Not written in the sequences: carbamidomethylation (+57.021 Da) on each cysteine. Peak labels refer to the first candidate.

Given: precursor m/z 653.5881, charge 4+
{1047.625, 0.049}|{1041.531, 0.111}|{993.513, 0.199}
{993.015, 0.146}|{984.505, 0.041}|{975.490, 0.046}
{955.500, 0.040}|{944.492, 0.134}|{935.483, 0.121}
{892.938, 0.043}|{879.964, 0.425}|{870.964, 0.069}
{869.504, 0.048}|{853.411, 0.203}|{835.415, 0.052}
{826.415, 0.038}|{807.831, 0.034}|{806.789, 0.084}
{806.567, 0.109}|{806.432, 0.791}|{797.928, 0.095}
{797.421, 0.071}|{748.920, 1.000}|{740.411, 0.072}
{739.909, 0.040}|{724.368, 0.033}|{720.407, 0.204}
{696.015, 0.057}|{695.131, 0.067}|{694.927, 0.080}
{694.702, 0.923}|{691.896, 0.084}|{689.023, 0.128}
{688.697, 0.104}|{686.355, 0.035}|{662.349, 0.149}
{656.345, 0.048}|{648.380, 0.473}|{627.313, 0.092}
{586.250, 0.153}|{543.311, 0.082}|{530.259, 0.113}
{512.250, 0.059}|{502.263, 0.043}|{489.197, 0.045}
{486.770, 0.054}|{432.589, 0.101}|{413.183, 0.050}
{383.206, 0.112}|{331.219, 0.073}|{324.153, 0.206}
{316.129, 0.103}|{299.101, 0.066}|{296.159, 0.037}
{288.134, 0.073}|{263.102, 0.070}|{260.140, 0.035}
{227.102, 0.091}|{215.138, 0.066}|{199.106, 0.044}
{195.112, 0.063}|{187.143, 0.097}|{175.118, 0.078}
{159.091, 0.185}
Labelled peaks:
mz,ion
175.12,y(1)
331.22,y(2)
486.77,y(7)^2
543.31,y(8)^2
648.38,y(10)^2
432.59,y(10)^3
691.90,y(11)^2
720.41,y(12)^2
748.92,y(13)^2
806.43,y(14)^2
879.96,y(15)^2
944.49,y(16)^2
993.02,y(17)^2
662.35,y(17)^3
1041.53,y(18)^2
694.70,y(18)^3
215.14,b(2)
530.26,b(4)
627.31,b(5)
724.37,b(6)
853.41,b(7)
955.50,y(7)-17
739.91,y(13)-18^2
740.41,y(13)-17^2
797.42,y(14)-18^2
797.93,y(14)-17^2
870.96,y(15)-18^2
935.48,y(16)-18^2
984.51,y(17)-17^2
383.21,b(3)-18
512.25,b(4)-18
187.14,a(2)
502.26,a(4)
195.11,int PP
199.11,int EP-28
227.10,int EP
260.14,int TW-28
263.10,int FD
288.13,int TW
316.13,int WE
324.15,int EPP
413.18,int WEP
489.20,int PEFD
586.25,int PPEFD
159.09,Imm-W
993.51,y(17)^2 13C
Possible peptides:
  LTWEPPEFDGGSPILHYVLERR (99%)
Molecular formula: C121H179N31O34
Mass error: +0.1 ppm
Bonds covered: 14 of 21
Organism: Mus musculus

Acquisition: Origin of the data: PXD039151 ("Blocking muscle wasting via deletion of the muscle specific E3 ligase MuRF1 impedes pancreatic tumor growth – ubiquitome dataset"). The sample was obtained from Mus musculus. The sample: material: tibialis anterior muscle (pooled); extract: diGly (K-ε-GG) ubiquitin remnant peptide enrichment. Proteolysis was carried out with trypsin. The mass spectrometer used was Orbitrap Fusion Lumos, with HCD as the fragmentation method.